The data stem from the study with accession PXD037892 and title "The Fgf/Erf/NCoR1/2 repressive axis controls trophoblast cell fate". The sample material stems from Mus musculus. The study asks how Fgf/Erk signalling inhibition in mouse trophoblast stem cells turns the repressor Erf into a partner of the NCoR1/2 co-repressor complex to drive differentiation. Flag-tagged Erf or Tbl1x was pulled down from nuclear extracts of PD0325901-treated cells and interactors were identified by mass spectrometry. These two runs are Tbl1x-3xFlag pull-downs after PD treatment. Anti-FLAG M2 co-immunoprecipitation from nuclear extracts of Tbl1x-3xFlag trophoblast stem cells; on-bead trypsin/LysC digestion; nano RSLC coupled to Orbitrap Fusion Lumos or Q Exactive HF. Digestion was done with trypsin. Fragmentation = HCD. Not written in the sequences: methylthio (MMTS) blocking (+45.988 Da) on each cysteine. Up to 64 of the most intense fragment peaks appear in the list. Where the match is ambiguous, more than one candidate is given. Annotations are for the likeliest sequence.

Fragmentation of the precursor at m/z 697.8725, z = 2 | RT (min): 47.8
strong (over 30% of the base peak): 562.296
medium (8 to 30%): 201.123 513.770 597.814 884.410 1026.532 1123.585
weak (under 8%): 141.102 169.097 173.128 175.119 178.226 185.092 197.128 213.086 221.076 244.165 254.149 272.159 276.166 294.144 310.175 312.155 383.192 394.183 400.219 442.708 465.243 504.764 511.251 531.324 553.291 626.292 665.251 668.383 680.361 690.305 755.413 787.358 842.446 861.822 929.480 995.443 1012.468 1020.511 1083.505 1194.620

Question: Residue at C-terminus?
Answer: R = arginine.

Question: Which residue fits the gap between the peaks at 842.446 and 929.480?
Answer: Between the peaks lies a gap of 87.034, matching serine (S), for which the residue mass is 87.032.

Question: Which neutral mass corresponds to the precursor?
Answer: 1393.730 Da, which is the difference m/z − 1.00728 multiplied by 2.

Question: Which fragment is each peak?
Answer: 141.10 (internal AP-CO), 169.10 (internal AP), 173.13 (a(2)+), 175.12 (y(1)+), 185.09 (internal PS), 201.12 (b(2)+), 244.17 (a(3)+), 254.15 (b(3)-H2O+), 272.16 (b(3)+), 465.24 (y(9)++), 504.76 (y(10)-H2O++), 513.77 (y(10)++), 531.32 (y(5)+), 562.30 (y(11)++), 597.81 (y(12)++), 668.38 (y(6)+), 755.41 (y(7)+), 842.45 (y(8)+), 929.48 (y(9)+), 1026.53 (y(10)+), 1123.59 (y(11)+), 1194.62 (y(12)+)

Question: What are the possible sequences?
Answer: SLAPPSSSHTAIAR (secure, 99%)
Likely interfering peptide: DPVAQPPPSDDTR, 2+, precursor 697.83. Ions: 213.09 (b(2)+), 276.17 (y(2)+), 312.16 (b(3)+), 383.19 (b(4)+), 511.25 (b(5)+), 690.31 (y(6)+), 787.36 (y(7)+), 884.41 (y(8)+), 1012.47 (y(9)+), 1083.51 (y(10)+)